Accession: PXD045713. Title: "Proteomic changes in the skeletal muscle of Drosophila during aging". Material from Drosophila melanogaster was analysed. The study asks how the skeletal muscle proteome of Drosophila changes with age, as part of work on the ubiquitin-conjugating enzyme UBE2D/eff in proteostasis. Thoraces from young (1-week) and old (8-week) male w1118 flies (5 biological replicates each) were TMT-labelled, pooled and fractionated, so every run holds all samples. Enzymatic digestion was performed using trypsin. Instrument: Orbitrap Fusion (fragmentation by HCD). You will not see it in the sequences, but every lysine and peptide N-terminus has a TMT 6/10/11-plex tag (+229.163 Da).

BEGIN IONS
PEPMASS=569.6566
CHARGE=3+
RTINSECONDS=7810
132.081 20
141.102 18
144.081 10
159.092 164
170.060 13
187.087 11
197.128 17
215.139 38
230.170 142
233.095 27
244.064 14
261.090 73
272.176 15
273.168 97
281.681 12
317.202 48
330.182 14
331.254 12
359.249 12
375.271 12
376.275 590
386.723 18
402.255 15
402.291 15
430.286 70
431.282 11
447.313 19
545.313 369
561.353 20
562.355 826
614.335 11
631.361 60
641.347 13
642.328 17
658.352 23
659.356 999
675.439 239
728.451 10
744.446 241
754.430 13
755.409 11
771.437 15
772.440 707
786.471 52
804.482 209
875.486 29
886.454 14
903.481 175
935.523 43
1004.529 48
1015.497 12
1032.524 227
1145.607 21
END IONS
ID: SLDNLMELWK - 99%
Molecular formula: C72[13C]8H129N15[15N]2O21S | Calculated mass: 1705.9479 Da | Precursor mass error: +0.1 ppm | From protein: Short stop, isoform H (shot, A1Z9J3) | Position in protein: 1121-1130 | Order taken from the database: none
Assignments: y1 376.275, y2 562.355, y2^2 281.681, y3 675.439, y4 804.482, y5 935.523, b1 317.202, b2 430.286, b3 545.313, b4 659.356, b5 772.440, b6 903.481, b7 1032.524, b8 1145.607, y1-17 359.249, y2-17^2 273.168, y4-18 786.471, b4-18 641.347, b4-17 642.328, b5-18 754.430, b5-17 755.409, b6-17 886.454, b7-17 1015.497, a2 402.291, a4 631.361, a5 744.446, a6 875.486, a7 1004.529, int ME-28 233.095, int ME 261.090, immonium W 159.092, cleaved tag 230.170